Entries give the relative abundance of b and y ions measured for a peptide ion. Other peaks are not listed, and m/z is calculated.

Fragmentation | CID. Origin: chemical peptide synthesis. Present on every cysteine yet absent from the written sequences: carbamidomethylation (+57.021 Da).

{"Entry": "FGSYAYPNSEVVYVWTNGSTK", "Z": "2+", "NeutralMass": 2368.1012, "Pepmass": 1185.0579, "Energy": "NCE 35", "mz": [392.214, 506.257, 526.230, 607.305, 689.293, 793.384, 840.915, 892.452, 922.447, 1039.497, 1055.516, 1116.463, 1154.584, 1215.532, 1253.652, 1314.600, 1382.695, 1469.727, 1477.663, 1576.732, 1583.770, 1680.823, 1762.811, 1843.886, 1914.923], "intensity": [2, 2, 2, 6, 7, 33, 4, 15, 11, 2, 28, 2, 14, 3, 8, 8, 4, 4, 5, 11, 3, 100, 3, 14, 3], "assignment": ["y4+", "y5+", "b5+", "y6+", "b6+", "y7+", "y15++", "y8+", "y16++", "y18++", "y9+", "b10+", "y10+", "b11+", "y11+", "b12+", "y12+", "y13+", "b13+", "b14+", "y14+", "y15+", "b15+", "y16+", "y17+"]}

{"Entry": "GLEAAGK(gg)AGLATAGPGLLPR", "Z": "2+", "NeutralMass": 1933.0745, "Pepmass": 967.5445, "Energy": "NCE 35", "mz": [272.172, 300.155, 371.193, 385.256, 442.230, 476.782, 491.769, 498.340, 499.251, 527.288, 533.324, 555.361, 561.835, 577.812, 597.354, 613.330, 641.841, 652.414, 690.367, 709.436, 718.878, 741.389, 746.933, 775.420, 780.473, 782.452, 812.426, 817.970, 831.962, 869.448, 880.489, 881.520, 882.492, 939.034, 952.557, 982.532, 1053.569, 1065.641, 1122.663, 1154.616, 1193.700, 1225.654, 1282.675, 1379.728, 1435.838, 1436.749, 1492.859, 1549.833, 1563.897, 1634.934, 1662.917, 1759.970], "intensity": [4, 2, 8, 28, 15, 1, 2, 7, 6, 2, 1, 5, 1, 2, 2, 6, 3, 41, 2, 86, 6, 41, 12, 1, 45, 13, 41, 18, 1, 10, 4, 69, 25, 18, 66, 19, 32, 22, 100, 22, 92, 41, 23, 2, 7, 5, 25, 22, 6, 1, 32, 2], "assignment": ["y2+", "b3+", "b4+", "y3+", "b5+", "y10++", "b10++", "y4+", "b6+", "b11++", "y11++", "y5+", "y12++", "b12++", "y13++", "b13++", "b14++", "y6+", "b15++", "y7+", "b16++", "b7+", "y15++", "b17++", "y8+", "y16++", "b8+", "y17++", "b18++", "b9+", "b19++", "y9+", "y18++", "y19++", "y10+", "b10+", "b11+", "y11+", "y12+", "b12+", "y13+", "b13+", "b14+", "b15+", "y14+", "b16+", "y15+", "b17+", "y16+", "y17+", "b18+", "b19+"]}

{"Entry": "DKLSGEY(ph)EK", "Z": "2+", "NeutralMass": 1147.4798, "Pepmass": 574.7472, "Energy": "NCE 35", "mz": [244.129, 276.155, 315.658, 324.617, 353.128, 357.213, 396.644, 437.173, 444.245, 453.186, 501.267, 501.694, 517.234, 519.185, 630.309, 648.228, 705.249, 792.281, 873.339, 905.365, 1002.382], "intensity": [24, 4, 2, 1, 1, 25, 4, 4, 13, 9, 10, 11, 52, 27, 12, 5, 42, 100, 7, 79, 13], "assignment": ["b2+", "y2+", "b6++", "y4++", "y5++", "b3+", "y6++", "b7++", "b4+", "y7++", "b5+", "b8++", "y8++", "y3+", "b6+", "y4+", "y5+", "y6+", "b7+", "y7+", "b8+"]}